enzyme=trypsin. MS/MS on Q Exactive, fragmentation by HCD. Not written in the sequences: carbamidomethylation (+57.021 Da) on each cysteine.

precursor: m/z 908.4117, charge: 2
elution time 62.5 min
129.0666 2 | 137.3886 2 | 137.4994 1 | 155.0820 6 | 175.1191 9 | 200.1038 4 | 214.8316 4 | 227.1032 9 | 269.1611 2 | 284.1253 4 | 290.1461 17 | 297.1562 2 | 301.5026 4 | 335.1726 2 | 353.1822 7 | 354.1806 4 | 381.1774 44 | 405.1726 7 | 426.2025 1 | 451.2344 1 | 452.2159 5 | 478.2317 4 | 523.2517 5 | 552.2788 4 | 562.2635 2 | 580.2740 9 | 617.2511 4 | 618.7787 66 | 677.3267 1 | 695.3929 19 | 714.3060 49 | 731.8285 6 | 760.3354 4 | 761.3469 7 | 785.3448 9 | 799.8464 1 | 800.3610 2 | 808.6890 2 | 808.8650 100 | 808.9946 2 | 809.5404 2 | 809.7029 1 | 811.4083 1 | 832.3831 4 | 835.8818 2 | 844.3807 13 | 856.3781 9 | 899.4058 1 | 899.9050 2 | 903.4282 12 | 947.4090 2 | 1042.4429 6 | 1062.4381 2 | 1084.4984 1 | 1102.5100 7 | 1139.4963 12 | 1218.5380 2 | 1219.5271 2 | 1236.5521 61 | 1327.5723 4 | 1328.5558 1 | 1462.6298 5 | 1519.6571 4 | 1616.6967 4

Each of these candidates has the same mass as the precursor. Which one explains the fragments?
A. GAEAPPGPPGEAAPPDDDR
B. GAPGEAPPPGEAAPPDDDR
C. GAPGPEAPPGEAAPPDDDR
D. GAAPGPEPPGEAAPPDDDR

It is D, GAAPGPEPPGEAAPPDDDR. Tally of matched b and y ions: 18 for A, 16 for B, 16 for C and 25 for D.

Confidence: almost certain
Interpreted peaks:
129.0666: b2
155.0820: internal PG
175.1191: y1
200.1038: b3
227.1032: internal PE
269.1611: a4
284.1253: internal GPE
290.1461: y2
297.1562: b4
354.1806: b5
381.1774: internal PGPE
405.1726: y3
451.2344: b6
452.2159: internal PPGEA
478.2317: internal PGPEP
523.2517: internal PPGEAA
552.2788: a7
562.2635: b7-H2O
580.2740: b7
617.2511: y5
618.7787: y12²⁺
677.3267: b8
714.3060: y6
731.8285: y14²⁺
760.3354: y15²⁺
785.3448: y7
800.3610: y16-NH3²⁺
808.8650: y16²⁺
844.3807: y17²⁺
856.3781: y8
899.4058: prec-H2O²⁺
899.9050: prec-NH3²⁺
1042.4429: y10
1084.4984: b13-H2O
1102.5100: b13
1139.4963: y11
1218.5380: y12-H2O
1219.5271: y12-NH3
1236.5521: y12
1462.6298: y14
1519.6571: y15